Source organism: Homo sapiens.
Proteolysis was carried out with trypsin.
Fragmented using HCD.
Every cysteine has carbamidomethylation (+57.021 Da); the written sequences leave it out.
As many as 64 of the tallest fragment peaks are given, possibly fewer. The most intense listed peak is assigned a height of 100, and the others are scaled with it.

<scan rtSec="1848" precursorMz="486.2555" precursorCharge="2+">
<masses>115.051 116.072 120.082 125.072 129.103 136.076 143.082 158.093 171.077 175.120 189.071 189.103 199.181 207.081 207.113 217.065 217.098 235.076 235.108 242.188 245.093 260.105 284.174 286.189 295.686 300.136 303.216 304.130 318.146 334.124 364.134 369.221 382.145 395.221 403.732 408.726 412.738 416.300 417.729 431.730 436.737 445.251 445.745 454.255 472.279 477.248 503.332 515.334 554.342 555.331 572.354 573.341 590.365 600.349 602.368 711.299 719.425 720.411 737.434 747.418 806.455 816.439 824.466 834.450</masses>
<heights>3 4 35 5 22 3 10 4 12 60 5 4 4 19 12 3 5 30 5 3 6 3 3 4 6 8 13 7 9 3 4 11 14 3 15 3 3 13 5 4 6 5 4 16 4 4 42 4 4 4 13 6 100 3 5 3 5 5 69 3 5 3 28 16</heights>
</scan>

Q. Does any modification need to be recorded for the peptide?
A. Yes, the following: oxidation on M1.

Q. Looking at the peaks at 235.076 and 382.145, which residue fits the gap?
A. The step is 147.069; phenylalanine (F) has residue mass 147.068 and matches it.

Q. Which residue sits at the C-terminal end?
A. Residue: arginine (R).

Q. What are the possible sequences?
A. M[Oxidation]SFSSLKR [99%]

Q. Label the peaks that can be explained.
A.
ion	m/z
y5	590.365
y6	737.434
y1	175.120
y4	503.332
imm(F)	120.082
b2	235.076
y7	824.466
a2	207.081
prec-CH4SO++	454.255
y7-H2O++	403.732
b3	382.145
y2	303.216
y5-H2O	572.354
y3	416.300
int SF-CO	207.113
b2-CH4SO	171.077
y6++	369.221
b3-CH4SO	318.146
y5-NH3	573.341
y5++	295.686
y6-H2O	719.425
int SF	235.108
y7-H2O	806.455
y6-NH3	720.411
int SF-H2O	217.098
y1-NH3	158.093
prec-H2O++	477.248
b3-H2O	364.134
y2-NH3	286.189
b2-H2O	217.065
y7++	412.738
int LK	242.188